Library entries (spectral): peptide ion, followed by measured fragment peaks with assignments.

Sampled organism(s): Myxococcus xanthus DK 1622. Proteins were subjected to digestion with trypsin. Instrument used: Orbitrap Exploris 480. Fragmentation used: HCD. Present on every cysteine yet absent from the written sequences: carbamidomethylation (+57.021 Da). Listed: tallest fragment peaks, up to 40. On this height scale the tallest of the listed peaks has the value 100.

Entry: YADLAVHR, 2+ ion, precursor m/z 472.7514
710.395 <100> = y6
482.284 <56> = y4
781.432 <51> = y7
530.269 <48>
350.135 <41> = b3
595.369 <35> = y5
411.247 <23> = y3
658.310 <22>
312.180 <15> = y2
258.162 <14>
962.480 <12>
761.346 <12>
391.221 <11> = y7++
355.701 <11> = y6++
272.172 <11>
259.093 <8>
757.375 <7>
861.426 <7>
298.188 <7> = y5++
300.156 <7> = int. ADL
521.760 <6>
353.848 <6>
464.238 <6> = parent-NH3++
481.743 <5>
521.265 <5>
404.249 <5>
516.753 <5>
545.304 <5>
295.153 <5> = y2-NH3
640.310 <5>
435.225 <5>
629.347 <4>
519.280 <4>
641.299 <4>
758.395 <4>
375.200 <4>
693.370 <3> = y6-NH3
716.385 <3>
538.303 <3>
354.185 <3>
P(correct): 99%

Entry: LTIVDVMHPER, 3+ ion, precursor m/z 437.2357
688.425 <100>
759.461 <68>
687.421 <50>
883.408 <41> = y7
251.103 <40>
401.214 <34> = y3
279.098 <32>
491.742 <31> = y8++
538.273 <26> = y4
669.314 <24> = y5
336.119 <24>
758.462 <21>
982.476 <19> = y8
442.208 <19> = y7++
768.400 <18>
518.319 <16>
548.281 <14> = y9++
517.319 <13>
373.714 <12>
686.423 <11>
384.694 <10> = y6++
655.340 <10>
516.317 <9>
328.186 <9> = int. IVD
284.172 <7>
440.228 <7>
549.822 <7>
269.639 <7> = y4++
598.811 <6> = y10++
314.170 <6> = int. VDV
520.276 <5>
388.277 <5>
587.283 <5>
385.217 <5>
631.404 <5>
387.271 <5>
898.474 <4>
288.203 <4>
484.757 <4>
897.467 <4>
P(correct): 99%